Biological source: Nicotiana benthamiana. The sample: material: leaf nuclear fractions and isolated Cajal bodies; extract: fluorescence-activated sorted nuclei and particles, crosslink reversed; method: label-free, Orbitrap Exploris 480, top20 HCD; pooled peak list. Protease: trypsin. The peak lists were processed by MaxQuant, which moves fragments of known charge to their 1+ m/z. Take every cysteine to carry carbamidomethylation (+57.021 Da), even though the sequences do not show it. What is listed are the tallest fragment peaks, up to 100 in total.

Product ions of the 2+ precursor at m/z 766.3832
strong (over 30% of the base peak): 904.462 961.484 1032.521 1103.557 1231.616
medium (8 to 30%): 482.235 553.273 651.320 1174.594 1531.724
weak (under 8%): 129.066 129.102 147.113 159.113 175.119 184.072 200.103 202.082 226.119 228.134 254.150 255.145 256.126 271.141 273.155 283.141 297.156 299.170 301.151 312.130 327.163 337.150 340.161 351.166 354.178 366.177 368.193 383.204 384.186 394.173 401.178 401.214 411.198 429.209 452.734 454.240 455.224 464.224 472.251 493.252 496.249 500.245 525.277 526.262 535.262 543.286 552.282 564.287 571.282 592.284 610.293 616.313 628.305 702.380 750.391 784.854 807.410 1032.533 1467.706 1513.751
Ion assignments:
y(1) +R 175.119
y(5) 493.252
y(6) +A 564.287
y(7) +S 651.320
y(8) +V 750.391
y(9) +G 807.410
y(10) +P 904.462
y(10)++ 452.734
y(11) +G 961.484
y(12) +A 1032.521
y(13) +A 1103.557
y(13)++ 552.282
y(14) +A 1174.594
y(15) +G 1231.616
y(15)++ 616.313
b(3) +GGS 202.082
b(4) +V 301.151
b(6) +GA 429.209
b(7) +A 500.245
b(8) +A 571.282
b(9) +G 628.305
b(3)-H2O 184.072
b(4)-H2O 283.141
b(5)-H2O 340.161
b(6)-H2O 411.198
b(7)-H2O 482.235
b(8)-H2O 553.273
b(9)-H2O 610.293
a(4) 273.155
a(6) 401.214
a(7) 472.251
a(8) 543.286
GA internal 129.066
GAA internal 200.103
AGP internal 226.119
VGA internal 228.134
PGV internal 254.150
GAAA internal 271.141
AAGP internal 297.156
VGAA internal 299.170
Best hit: GGSVGAAAGPGVSAGGGFR 0.99
Modifications: none
Elemental formula: C64H102N22O22
Monoisotopic mass: 1530.7539 Da
Matched intensity: 83%
Backbone bonds with an ion: 13 of 18
Precursor neutral mass: 1530.752 Da